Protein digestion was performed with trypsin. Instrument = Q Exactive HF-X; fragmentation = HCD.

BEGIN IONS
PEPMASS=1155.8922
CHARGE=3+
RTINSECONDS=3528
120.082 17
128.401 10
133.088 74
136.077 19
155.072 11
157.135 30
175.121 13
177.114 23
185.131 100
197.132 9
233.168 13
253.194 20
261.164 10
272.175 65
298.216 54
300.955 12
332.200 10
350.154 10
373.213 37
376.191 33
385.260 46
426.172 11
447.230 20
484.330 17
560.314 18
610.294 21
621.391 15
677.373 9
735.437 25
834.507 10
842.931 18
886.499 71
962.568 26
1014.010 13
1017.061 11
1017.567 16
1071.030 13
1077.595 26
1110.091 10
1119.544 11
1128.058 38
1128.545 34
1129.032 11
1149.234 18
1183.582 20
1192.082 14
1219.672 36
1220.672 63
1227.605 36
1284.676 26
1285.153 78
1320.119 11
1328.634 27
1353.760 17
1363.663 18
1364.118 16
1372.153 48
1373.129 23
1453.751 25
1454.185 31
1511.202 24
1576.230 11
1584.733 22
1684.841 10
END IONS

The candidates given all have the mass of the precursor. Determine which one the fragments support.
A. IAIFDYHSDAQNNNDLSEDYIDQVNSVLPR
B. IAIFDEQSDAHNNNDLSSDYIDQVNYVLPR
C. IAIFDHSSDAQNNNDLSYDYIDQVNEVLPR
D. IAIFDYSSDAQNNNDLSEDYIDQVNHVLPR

The peptide is IAIFDYSSDAQNNNDLSEDYIDQVNHVLPR (D).

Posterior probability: 99%
Explained peaks:
y1	175.121
y2	272.175
y3	385.260
y4	484.330
y5	621.391
y6	735.437
y7	834.507
y8	962.568
y9	1077.595
y11(2+)	677.373
y14	1684.841
y14(2+)	842.931
y17(2+)	1014.010
y18(2+)	1071.030
y19(2+)	1128.058
y20(2+)	1192.082
y21(2+)	1227.605
y23(2+)	1328.634
y24(2+)	1372.153
y26(2+)	1511.202
y27(2+)	1584.733
b2	185.131
b3	298.216
b5	560.314
y19-NH3(2+)	1119.544
y20-NH3(2+)	1183.582
y23-NH3(2+)	1320.119
y27-NH3(2+)	1576.230
a2	157.135
internal-IF-CO	233.168
internal-IF	261.164
internal-AIF	332.200
internal-IFD	376.191
internal-FDY	426.172
internal-AIFD	447.230
Imm-F	120.082
Imm-Y	136.077